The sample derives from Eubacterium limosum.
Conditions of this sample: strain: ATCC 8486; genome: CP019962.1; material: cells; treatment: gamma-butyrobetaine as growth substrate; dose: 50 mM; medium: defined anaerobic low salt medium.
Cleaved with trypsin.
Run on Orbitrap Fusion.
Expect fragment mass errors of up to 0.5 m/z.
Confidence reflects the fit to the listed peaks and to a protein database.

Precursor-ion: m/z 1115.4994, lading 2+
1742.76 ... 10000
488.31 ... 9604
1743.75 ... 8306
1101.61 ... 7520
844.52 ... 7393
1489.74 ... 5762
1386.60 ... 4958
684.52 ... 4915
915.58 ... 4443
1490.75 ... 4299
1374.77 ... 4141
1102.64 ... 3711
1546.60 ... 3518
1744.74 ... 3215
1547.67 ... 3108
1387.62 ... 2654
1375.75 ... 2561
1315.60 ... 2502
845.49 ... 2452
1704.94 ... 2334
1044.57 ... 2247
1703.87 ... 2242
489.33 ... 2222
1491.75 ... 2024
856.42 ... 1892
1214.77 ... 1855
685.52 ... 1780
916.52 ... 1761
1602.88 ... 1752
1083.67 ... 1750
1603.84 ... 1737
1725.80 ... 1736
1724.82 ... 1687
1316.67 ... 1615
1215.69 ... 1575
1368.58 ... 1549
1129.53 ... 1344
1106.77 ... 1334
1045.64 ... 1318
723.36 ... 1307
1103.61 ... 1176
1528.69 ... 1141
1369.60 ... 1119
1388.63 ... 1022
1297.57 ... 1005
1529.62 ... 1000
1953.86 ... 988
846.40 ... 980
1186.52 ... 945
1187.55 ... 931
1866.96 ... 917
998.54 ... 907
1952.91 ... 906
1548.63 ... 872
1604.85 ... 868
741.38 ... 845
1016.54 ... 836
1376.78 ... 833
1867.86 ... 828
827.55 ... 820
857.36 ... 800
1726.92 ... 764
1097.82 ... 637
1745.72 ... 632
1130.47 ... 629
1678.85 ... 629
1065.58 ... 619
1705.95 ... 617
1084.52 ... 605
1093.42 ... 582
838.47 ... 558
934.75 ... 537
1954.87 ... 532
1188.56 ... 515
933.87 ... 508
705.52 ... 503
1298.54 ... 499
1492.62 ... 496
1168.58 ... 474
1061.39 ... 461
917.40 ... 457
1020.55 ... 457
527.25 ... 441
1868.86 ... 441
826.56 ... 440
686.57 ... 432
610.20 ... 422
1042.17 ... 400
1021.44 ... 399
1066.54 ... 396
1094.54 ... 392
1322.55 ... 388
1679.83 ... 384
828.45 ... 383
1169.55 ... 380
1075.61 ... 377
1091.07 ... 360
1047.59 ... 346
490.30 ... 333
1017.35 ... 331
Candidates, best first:
#1 M[+15.9949]SEYTLDC[+57.0215]LGEAC[+57.0215]PVPLMK (0.99)
Chemical formula: C94H152N22O32S4; Calculated mass: 2228.9826 Da; Precursor error: +0.7 ppm; Share of listed intensity explained: 84%; Backbone bonds with an ion: 14 of 18; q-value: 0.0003; Measured neutral mass: 2228.984 Da
Peaks accounted for:
1742.76 → b15
488.31 → y4
1743.75 → b15 13C
1101.61 → y10
844.52 → y7
1489.74 → y13
1386.60 → b12
684.52 → y6
915.58 → y8
1490.75 → y13 13C
1374.77 → y12
1102.64 → y10 13C
1546.60 → b13
1547.67 → b13 13C
1387.62 → b12 13C
1375.75 → y12 13C
1315.60 → b11
845.49 → y7 13C
1704.94 → y15 13C
1044.57 → y9
1703.87 → y15
489.33 → y4 13C
856.42 → b7
1214.77 → y11
685.52 → y6 13C
916.52 → y8 13C
1602.88 → y14
1083.67 → y10-H2O
1603.84 → y14 13C
1725.80 → b15-H2O 13C
1724.82 → b15-H2O
1316.67 → b11 13C
1215.69 → y11 13C
1368.58 → b12-H2O
1129.53 → b9
1106.77 → parent-H2O++
1045.64 → y9 13C
723.36 → b6-H2O
1528.69 → b13-H2O
1369.60 → b12-H2O 13C
1297.57 → b11-H2O
1529.62 → b13-H2O 13C
1953.86 → b17 13C
1186.52 → b10
1866.96 → y16
998.54 → y17++ or b8-H2O
1952.91 → b17
741.38 → b6
1016.54 → b8
1867.86 → y16 13C
827.55 → y7-NH3
857.36 → b7 13C
1130.47 → b9 13C
838.47 → b7-H2O
1298.54 → b11-H2O 13C
1168.58 → b10-H2O
527.25 → b4
826.56 → y7-H2O
610.20 → b5-H2O
1042.17 → y18++
1017.35 → b8 13C